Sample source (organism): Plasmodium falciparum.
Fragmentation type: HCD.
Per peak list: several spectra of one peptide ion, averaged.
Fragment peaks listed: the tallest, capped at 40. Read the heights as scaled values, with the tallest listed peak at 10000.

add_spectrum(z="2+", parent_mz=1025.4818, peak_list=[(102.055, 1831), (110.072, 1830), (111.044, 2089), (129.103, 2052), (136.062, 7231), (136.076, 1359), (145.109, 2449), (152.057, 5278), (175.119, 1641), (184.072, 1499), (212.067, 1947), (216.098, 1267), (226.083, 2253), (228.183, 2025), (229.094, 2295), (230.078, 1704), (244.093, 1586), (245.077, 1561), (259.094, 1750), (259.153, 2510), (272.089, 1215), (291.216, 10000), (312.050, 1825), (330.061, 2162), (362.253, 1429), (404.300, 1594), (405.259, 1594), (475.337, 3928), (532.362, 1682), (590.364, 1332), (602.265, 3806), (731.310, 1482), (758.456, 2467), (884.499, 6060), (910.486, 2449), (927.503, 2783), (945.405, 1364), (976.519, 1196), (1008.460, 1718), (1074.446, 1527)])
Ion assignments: y1 at 291.22, y3 at 475.34, b4 at 602.27, b1 at 259.15, cleaved tag at 145.11, Imm-E at 102.06, y2 at 404.30, b8 at 1074.45, b5 at 731.31, b7 at 945.41, y4 at 590.36, y8 at 976.52
Matches:
- (+144.10)-NNNDEDVESNNADALK(+144.10) (secure)
Monoisotopic mass: 2048.9490 Da; Intensity explained: 34%; Order not shown by the fragments: N2-D4, D6-V7, S9-A12